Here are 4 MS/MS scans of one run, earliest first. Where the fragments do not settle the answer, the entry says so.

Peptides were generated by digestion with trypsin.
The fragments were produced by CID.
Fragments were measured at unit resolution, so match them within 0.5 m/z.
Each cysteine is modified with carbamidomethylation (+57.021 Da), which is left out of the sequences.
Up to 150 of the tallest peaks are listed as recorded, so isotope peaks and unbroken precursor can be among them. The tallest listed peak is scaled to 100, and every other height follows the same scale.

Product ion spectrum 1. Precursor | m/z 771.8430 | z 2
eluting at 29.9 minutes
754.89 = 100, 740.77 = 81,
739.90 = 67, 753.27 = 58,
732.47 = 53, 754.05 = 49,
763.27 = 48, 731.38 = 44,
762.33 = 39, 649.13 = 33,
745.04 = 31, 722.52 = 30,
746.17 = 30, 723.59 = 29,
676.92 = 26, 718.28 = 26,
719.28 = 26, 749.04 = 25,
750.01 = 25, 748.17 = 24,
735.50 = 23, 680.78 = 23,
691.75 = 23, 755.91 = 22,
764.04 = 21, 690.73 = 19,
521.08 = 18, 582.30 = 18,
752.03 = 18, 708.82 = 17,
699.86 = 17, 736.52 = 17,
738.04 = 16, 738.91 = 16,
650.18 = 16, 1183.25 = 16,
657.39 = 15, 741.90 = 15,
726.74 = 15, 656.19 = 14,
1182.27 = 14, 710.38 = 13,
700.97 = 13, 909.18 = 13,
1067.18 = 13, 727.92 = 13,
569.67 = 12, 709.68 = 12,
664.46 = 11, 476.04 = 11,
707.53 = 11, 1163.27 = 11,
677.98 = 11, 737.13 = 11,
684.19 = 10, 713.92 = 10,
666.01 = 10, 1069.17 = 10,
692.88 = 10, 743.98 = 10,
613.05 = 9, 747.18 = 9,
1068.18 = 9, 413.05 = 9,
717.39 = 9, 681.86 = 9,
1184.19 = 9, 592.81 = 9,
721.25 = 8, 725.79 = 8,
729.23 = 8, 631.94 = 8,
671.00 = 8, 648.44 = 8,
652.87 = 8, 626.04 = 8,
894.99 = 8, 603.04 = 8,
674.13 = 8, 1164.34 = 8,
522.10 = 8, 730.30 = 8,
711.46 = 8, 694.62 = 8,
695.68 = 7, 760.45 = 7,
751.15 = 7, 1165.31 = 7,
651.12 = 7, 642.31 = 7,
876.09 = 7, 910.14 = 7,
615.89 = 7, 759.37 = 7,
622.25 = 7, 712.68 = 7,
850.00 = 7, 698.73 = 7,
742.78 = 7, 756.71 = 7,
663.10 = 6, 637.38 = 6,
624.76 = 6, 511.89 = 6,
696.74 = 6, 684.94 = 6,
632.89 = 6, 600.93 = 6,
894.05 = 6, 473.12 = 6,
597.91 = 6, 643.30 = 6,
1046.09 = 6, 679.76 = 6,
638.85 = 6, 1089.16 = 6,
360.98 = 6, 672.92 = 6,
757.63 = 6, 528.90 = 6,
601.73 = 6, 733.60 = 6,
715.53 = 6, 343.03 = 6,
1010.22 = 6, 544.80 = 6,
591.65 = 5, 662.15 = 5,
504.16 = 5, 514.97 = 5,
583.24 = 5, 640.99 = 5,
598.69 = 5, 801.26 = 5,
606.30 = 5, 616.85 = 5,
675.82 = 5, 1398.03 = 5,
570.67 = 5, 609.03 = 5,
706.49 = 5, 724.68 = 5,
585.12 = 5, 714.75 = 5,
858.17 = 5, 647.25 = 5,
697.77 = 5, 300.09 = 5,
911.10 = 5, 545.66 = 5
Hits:
1) SGSENGTM[+15.9949]IENM[+15.9949]IK (85%)
Mods: oxidation on M8 and oxidation on M12; Calculated mass: 1541.6702 Da; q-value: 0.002; Residues whose order the peaks leave open: S1-G2, S3-E10, N11-K14
What each peak is: 521.08 -> y4, 699.86 -> y12(2+), 343.03 -> b4-H2O, 522.10 -> y4 iso1

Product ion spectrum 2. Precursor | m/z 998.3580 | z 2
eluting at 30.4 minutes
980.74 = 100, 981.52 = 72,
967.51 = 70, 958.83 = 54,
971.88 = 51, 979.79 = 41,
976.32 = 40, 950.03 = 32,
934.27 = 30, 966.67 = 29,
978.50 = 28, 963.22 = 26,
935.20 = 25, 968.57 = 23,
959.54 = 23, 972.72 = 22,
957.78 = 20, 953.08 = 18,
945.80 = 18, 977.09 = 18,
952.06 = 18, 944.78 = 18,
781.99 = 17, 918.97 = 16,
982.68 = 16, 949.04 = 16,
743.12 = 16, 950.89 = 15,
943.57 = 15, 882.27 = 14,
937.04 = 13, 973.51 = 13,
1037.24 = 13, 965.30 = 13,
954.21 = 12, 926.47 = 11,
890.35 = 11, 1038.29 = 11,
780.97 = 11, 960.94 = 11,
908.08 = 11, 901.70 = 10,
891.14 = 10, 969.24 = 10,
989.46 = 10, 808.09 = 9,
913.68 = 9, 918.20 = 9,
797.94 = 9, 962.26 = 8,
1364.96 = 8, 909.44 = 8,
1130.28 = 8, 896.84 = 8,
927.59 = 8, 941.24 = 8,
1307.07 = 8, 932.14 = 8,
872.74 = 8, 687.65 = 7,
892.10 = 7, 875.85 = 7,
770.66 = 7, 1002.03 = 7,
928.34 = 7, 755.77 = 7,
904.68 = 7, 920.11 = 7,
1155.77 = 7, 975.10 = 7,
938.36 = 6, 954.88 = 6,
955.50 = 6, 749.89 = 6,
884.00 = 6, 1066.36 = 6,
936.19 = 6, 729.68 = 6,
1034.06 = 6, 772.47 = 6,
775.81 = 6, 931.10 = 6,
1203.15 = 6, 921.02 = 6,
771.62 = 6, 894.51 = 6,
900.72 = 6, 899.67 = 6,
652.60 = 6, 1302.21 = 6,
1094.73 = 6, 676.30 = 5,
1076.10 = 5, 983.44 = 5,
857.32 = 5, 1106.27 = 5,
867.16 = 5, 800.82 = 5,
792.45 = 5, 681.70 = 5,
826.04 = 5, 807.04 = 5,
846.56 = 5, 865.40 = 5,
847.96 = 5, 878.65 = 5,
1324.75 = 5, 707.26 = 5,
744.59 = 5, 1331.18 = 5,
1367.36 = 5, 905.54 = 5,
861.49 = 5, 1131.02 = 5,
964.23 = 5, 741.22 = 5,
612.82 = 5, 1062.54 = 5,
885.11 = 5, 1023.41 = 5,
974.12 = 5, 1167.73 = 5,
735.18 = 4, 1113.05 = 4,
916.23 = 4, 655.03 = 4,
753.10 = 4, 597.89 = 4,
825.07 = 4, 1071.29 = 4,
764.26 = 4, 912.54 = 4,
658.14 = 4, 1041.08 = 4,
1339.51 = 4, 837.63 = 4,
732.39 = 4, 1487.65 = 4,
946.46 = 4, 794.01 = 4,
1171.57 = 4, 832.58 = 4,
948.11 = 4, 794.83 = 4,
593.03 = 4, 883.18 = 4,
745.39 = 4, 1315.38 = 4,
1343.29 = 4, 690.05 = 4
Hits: unidentified

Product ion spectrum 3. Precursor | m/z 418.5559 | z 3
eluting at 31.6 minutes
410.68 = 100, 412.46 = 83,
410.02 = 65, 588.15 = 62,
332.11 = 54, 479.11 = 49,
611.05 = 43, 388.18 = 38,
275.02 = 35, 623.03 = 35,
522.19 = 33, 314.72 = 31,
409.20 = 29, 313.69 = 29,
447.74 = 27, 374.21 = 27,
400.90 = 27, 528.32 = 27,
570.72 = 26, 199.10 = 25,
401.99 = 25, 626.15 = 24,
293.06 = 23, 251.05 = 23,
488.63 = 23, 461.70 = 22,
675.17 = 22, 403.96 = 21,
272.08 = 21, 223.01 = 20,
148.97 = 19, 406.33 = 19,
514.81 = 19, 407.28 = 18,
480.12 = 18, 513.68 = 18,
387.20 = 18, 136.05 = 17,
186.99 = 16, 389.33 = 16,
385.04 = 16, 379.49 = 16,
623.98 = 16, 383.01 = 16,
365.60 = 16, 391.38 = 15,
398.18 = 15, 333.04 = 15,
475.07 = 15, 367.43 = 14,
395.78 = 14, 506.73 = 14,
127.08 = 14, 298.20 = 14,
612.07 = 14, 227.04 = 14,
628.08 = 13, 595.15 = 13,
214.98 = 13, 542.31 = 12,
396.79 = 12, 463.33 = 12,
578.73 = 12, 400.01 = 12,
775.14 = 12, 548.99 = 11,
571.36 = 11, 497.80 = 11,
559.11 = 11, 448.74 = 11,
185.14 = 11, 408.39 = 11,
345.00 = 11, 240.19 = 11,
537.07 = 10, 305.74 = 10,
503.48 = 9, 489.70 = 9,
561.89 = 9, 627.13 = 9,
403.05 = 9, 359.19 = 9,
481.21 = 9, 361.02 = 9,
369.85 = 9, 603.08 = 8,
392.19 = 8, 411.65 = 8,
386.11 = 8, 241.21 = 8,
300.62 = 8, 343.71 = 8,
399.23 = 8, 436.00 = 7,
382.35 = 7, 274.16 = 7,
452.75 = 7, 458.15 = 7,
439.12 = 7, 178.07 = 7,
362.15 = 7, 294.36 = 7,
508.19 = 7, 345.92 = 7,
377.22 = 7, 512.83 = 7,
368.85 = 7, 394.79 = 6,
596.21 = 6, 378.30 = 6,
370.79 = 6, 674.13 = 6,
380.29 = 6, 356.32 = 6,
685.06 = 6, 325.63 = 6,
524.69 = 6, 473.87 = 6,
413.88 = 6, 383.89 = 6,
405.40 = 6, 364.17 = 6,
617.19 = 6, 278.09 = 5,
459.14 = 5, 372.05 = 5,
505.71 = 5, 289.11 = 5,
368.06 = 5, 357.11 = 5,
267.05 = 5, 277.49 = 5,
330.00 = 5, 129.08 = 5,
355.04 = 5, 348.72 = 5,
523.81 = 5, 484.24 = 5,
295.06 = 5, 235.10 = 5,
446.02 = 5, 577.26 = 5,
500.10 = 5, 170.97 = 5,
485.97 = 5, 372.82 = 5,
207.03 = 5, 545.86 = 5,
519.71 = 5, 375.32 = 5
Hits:
1) LKQEEFFGGAK (70%)
What each peak is: 275.02 -> y3, 332.11 -> y4, 479.11 -> y5, 240.19 -> y5(2+), 626.15 -> y6, 313.69 -> y6(2+), 506.73 -> y9(2+), 570.72 -> y10(2+), 628.08 -> b5, 314.72 -> b5(2+), 775.14 -> b6, 388.18 -> b6(2+), 461.70 -> b7(2+), 412.46 -> parent-H2O(3+), 480.12 -> y5 iso1, 627.13 -> y6 iso1

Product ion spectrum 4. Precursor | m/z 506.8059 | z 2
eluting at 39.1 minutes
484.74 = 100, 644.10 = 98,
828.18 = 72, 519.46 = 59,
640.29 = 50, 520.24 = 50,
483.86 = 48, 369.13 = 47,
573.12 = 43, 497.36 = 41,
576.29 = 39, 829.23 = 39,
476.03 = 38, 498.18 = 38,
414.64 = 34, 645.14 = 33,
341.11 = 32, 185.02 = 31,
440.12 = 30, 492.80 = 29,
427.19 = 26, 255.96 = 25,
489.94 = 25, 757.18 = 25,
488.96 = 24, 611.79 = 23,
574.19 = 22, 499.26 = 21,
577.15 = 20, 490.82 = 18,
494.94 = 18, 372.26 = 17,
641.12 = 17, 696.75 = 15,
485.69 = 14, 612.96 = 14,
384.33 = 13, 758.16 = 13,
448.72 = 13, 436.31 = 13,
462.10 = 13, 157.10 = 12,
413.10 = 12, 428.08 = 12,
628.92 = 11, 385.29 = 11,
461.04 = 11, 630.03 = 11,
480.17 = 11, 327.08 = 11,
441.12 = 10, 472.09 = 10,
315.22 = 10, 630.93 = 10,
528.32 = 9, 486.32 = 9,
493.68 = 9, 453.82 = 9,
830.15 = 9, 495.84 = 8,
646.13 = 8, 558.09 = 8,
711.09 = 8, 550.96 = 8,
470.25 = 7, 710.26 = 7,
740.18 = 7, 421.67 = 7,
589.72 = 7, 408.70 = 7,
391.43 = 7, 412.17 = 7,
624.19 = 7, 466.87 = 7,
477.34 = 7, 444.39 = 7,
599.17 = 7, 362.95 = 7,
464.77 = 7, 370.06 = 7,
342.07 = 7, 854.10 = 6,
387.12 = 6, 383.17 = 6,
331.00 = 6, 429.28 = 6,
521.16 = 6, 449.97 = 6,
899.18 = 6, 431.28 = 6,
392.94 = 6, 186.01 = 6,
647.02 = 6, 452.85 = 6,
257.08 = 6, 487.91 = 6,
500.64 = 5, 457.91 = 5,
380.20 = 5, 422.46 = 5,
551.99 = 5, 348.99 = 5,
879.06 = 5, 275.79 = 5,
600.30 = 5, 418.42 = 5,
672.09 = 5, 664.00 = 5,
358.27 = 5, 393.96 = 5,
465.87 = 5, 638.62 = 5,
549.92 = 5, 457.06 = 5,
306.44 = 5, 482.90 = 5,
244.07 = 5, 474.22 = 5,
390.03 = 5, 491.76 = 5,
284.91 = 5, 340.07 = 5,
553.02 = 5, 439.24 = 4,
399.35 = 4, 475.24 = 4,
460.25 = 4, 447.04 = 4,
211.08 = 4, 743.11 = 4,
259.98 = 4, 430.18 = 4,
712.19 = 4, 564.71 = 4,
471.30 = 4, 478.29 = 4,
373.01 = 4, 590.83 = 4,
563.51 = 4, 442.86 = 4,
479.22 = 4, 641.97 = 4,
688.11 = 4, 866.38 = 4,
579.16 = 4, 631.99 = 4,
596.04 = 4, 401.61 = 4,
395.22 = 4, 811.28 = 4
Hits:
1) LAAIAPSLEK (85%)
Mods: none; Calculated mass: 1011.5964 Da; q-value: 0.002; Residues whose order the peaks leave open: L1-A2, L8-E9
What each peak is: 476.03 -> y4, 573.12 -> y5, 644.10 -> y6, 757.18 -> y7, 828.18 -> y8, 414.64 -> y8(2+), 185.02 -> b2, 255.96 -> b3, 369.13 -> b4, 440.12 -> b5, 624.19 -> b7, 866.38 -> b9, 157.10 -> a2, 497.36 -> parent-H2O(2+), 370.06 -> b4 iso1, 441.12 -> b5 iso1, 574.19 -> y5 iso1, 645.14 -> y6 iso1, 758.16 -> y7 iso1, 829.23 -> y8 iso1